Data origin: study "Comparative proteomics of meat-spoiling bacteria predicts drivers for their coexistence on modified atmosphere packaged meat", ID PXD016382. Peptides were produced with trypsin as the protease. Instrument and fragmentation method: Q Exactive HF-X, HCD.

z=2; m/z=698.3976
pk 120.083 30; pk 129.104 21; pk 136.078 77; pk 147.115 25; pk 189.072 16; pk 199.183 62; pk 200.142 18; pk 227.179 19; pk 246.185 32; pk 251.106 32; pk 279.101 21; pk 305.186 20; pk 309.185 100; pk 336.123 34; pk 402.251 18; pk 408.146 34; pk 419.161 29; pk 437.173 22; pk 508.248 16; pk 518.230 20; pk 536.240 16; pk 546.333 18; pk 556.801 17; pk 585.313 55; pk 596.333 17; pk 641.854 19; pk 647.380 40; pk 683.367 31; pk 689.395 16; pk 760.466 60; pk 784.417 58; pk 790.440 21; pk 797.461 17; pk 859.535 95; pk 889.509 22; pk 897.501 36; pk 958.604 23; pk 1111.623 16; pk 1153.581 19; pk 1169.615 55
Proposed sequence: LIGSQLTSGHGIGR (prob. 0.99)
Molecular formula: C59H102N20O19
Bond coverage: 8 of 13
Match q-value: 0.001
Organism: Carnobacterium maltaromaticum
Observed mass: 1394.781 Da
Order not shown by the fragments: S4-Q5, G9-H10, G11-R14
Ion assignments:
199.18	a2
227.18	b2
402.25	y4
556.80	y11++
585.31	y12++
596.33	y6
641.85	y13++
683.37	y7
689.40	precursor-H2O++
784.42	y8
897.50	y9
1169.62	y12
Probable second peptide in the scan: YGDTVVLTAAVASK/2 at m/z 697.88, with y1 147.12, y3 305.19, b3 336.12, b4 437.17, b5 536.24, y6 546.33, y7 647.38, y8 760.47, y9 859.54, y10 958.60